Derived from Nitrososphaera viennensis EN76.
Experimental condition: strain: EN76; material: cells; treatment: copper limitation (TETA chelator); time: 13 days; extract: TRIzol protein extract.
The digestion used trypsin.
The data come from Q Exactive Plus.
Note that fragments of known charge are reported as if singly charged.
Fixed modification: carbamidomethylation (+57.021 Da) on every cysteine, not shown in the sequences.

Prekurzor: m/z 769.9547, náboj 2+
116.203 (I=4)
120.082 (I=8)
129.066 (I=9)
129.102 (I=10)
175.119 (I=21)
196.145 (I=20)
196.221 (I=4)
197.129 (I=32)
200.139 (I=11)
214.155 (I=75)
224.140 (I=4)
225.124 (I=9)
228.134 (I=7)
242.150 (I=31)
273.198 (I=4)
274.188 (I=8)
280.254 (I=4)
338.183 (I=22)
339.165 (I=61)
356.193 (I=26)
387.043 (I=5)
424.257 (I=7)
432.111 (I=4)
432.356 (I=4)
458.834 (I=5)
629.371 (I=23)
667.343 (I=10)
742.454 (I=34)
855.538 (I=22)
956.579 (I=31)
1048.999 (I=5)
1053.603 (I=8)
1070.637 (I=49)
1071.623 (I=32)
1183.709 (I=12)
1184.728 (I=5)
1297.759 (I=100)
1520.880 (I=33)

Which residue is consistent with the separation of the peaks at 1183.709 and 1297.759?
The step is 114.050; asparagine (N) has residue mass 114.043 and matches it.

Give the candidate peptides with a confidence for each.
1. QINLNTLLNQIVR (99%)

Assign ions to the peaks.
175.119 y1, 200.139 internal-IN-CO, 214.155 a2, 224.140 b2-H2O, 225.124 b2-NH3, 228.134 internal-IN, 242.150 b2, 274.188 y2, 338.183 b3-H2O, 339.165 b3-NH3, 356.193 b3, 629.371 y5, 667.343 b6-NH3, 742.454 y6, 855.538 y7, 956.579 y8, 1053.603 y9-NH3, 1070.637 y9, 1183.709 y10, 1297.759 y11

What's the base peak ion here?
The identity of the m/z 1297.759 peak is y11: the last 11 residues (NLNTLLNQIVR), charge 1+.

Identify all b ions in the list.
b2 and b3.

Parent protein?
Uncharacterized protein (NVIE_024870, A0A060HMN3), residues 28 to 40.